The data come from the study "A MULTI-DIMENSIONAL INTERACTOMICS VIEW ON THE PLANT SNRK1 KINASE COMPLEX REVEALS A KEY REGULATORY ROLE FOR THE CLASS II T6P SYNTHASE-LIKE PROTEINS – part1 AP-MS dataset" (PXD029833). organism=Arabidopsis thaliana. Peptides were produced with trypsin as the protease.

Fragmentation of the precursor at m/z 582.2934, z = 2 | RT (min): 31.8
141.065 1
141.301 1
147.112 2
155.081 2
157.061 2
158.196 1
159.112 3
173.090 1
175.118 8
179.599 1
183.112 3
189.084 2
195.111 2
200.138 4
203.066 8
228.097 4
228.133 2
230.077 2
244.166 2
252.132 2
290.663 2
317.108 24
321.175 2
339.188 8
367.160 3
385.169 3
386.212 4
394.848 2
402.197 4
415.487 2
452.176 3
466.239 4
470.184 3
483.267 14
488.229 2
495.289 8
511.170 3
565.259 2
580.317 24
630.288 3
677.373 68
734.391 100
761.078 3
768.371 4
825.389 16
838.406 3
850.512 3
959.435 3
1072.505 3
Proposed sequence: SDNIGPPPPNR [very high]
Formula: C49H78N16O17; Share of listed intensity explained: 74%; Bond coverage: 8 of 10; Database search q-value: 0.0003; Measured neutral mass: 1162.572 Da; Stretches of unproven order: S1-D2, P9-N10
Matched peaks:
141.065 1 unassigned
141.301 1 unassigned
147.112 2 unassigned
155.081 2 internal GP
157.061 2 unassigned
158.196 1 unassigned
159.112 3 unassigned
173.090 1 unassigned
175.118 8 y1+
179.599 1 unassigned
183.112 3 unassigned
189.084 2 unassigned
195.111 2 internal PP
200.138 4 internal NI-CO
203.066 8 b2+
228.097 4 unassigned
228.133 2 internal NI
230.077 2 internal DN
244.166 2 unassigned
252.132 2 internal GPP
290.663 2 y5++
317.108 24 b3+
321.175 2 unassigned
339.188 8 y6++
367.160 3 unassigned
385.169 3 unassigned
386.212 4 y3+
394.848 2 unassigned
402.197 4 unassigned
415.487 2 unassigned
452.176 3 unassigned
466.239 4 y4-NH3+
470.184 3 b5-NH3+
483.267 14 y4+
488.229 2 unassigned
495.289 8 unassigned
511.170 3 unassigned
565.259 2 unassigned
580.317 24 y5+
630.288 3 unassigned
677.373 68 y6+
734.391 100 y7+
761.078 3 unassigned
768.371 4 unassigned
825.389 16 unassigned
838.406 3 unassigned
850.512 3 unassigned
959.435 3 unassigned
1072.505 3 unassigned